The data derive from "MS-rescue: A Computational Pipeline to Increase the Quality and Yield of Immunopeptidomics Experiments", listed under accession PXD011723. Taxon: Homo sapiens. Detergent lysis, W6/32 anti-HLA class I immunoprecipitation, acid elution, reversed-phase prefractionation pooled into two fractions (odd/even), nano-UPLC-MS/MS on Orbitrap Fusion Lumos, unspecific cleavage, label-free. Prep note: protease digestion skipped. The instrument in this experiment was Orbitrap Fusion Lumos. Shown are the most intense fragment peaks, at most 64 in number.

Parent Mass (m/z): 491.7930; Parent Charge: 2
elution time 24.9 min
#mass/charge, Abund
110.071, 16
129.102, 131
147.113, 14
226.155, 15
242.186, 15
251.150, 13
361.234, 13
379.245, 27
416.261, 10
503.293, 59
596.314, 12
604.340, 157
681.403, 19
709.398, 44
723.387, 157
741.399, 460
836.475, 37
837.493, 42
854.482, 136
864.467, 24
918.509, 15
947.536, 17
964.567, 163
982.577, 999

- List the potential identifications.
  KLHTSIAGR [secure]

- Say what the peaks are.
  416.26: y4, 503.29: y5, 604.34: y6, 741.40: y7, 854.48: y8, 242.19: b2, 379.25: b3, 723.39: y7-H2O, 836.48: y8-H2O, 361.23: b3-H2O, 982.58: prec, 251.15: internal LH, 110.07: immonium H